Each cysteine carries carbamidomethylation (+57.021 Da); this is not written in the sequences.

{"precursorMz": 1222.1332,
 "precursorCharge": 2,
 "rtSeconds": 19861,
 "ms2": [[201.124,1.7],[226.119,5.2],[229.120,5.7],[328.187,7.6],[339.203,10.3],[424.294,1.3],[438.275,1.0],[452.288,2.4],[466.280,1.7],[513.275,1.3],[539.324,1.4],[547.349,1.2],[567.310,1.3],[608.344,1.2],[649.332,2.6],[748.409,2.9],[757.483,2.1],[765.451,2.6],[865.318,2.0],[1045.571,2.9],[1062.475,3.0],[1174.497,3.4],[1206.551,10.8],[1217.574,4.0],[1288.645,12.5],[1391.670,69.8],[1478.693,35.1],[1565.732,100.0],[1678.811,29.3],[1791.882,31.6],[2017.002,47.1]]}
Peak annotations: a2 = 201.124 | int(PQ) = 226.119 | b2 = 229.120 | b3 = 328.187 | int(PQL) = 339.203 | int(VPQL) = 438.275 | int(PQLI) = 452.288 | y5 = 649.332 | y6 = 748.409 | b7 = 765.451 | y9-17 = 1206.551 | y11 = 1391.670 | y12 = 1478.693 | y13 = 1565.732 | y14 = 1678.811 | y15 = 1791.882 | y17 = 2017.002
Proposed peptide: DLVVPQLISSPAW[Dioxidation]QEVTEMLR
Confidence: 0.85
Runners-up: n/a
Molecular formula: C108H175N27O35S
Mass error: +2.2 ppm
Intensity explained: 90%
From protein: Serine-threonine phosophatase 2C (BN1205_023920, A0A0F7UXX2)
Location: 80-100
Precursor neutral mass: 2442.252 Da
Order not fixed by the main ion series: D1-L2, P5-Q6, P11-E15, T17-R21

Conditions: Species listed for the study: Homo sapiens and Toxoplasma gondii RH. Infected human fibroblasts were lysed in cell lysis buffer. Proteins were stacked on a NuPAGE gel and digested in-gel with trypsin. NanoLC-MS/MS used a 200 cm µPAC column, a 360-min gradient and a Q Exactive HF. Conditions of this sample: strain: RH AP2XII-1 mAID / AP2XI-2 mAID; material: infected human foreskin fibroblast cells; genotype: AP2XII-1 and AP2XI-2 conditional double knockdown (auxin-inducible degron); treatment: indole-3-acetic acid (AP2 depletion); time: 48 h; medium: DMEM with 10% fetal bovine serum. The enzyme used for digestion was trypsin. The mass spectrometer used for acquisition was Q Exactive HF.